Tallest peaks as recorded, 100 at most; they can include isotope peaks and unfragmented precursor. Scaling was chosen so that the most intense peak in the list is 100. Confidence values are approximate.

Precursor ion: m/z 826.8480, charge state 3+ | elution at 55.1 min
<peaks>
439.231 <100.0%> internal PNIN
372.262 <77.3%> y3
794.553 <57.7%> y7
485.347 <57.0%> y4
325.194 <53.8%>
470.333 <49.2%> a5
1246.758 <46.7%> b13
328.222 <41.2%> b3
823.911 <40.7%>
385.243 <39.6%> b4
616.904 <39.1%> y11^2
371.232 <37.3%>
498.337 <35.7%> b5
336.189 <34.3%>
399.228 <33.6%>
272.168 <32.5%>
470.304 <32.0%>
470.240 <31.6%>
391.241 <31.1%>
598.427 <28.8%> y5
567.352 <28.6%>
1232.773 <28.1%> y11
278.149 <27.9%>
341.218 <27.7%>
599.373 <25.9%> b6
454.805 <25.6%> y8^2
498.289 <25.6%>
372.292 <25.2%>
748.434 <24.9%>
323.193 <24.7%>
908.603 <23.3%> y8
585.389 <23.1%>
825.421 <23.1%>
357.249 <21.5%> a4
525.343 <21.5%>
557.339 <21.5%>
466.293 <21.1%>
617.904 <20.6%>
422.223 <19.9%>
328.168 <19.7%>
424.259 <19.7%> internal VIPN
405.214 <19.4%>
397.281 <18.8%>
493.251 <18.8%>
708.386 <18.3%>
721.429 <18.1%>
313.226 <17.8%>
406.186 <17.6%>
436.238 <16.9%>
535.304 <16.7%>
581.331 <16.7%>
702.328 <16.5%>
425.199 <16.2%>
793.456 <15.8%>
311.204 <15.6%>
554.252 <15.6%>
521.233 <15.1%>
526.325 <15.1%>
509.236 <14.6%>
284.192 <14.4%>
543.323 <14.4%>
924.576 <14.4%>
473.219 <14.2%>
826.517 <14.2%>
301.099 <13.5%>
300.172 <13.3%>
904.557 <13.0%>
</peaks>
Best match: LLTGITIAHGGVIPNINPVLLPKK (highly likely)
Modifications: none; Calculated mass: 2477.5098 Da; Error: +5.0 ppm; Bonds covered: 10 of 23; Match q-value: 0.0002; Protein match: Histone H2A (LOC123403336, A0A8I6XRZ9); Residues: 110-133; Precursor neutral mass: 2477.522 Da; Order not fixed by the main ion series: L1-T3, I7-I13, P14-I16, P18-V19, P22-K24

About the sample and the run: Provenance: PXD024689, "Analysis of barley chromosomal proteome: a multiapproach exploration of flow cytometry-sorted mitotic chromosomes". The sample was sourced from Hordeum vulgare. Recorded for this sample: strain: Morex. The proteins underwent trypsin digestion. Instrument | maXis.